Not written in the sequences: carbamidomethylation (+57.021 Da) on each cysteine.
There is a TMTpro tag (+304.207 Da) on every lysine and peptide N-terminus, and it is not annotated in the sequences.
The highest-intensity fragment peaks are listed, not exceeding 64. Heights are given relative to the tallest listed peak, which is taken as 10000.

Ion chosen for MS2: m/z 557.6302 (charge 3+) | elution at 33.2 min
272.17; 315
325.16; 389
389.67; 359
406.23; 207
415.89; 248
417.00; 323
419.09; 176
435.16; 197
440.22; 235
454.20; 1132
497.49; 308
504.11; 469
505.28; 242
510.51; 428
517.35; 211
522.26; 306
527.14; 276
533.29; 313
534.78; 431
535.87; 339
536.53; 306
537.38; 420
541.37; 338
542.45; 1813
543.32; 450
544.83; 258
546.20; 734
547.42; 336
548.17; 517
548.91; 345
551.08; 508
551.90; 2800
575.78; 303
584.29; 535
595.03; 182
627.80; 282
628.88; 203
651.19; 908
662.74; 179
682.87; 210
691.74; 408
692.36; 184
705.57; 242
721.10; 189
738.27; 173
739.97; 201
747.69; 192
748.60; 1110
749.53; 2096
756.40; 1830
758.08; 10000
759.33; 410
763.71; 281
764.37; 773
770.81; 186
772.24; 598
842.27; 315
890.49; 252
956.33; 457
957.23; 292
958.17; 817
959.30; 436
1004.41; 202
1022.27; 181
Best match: TSREEIFSQNR
Probability correct: 99%
Other contenders: none in contention
Modified residues: only the fixed ones; Formula: C64[13C]7H116N20[15N]2O24; Error: -1.2 ppm; Share of listed intensity explained: 21%; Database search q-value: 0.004; Source protein: Myosin-14 (MYH14, Q7Z406); Position in protein: 1683-1693; Precursor neutral mass: 1669.869 Da; Residues whose order the peaks leave open: S2-E5
Fragment assignments: 504.11 is y4, 651.19 is y5, 764.37 is y6, 406.23 is b1, 454.20 is b5²⁺, 584.29 is b7²⁺, 627.80 is b8²⁺, 691.74 is b9²⁺, 748.60 is b10²⁺, 551.90 is p-H2O³⁺

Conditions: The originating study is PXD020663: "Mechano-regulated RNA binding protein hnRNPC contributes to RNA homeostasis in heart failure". Sample source (organism): Homo sapiens. Digestion protease: trypsin. Fragmentation was carried out by CID, with Orbitrap Fusion Lumos as the instrument. Low-resolution MS/MS; allow 0.5 m/z on fragment masses.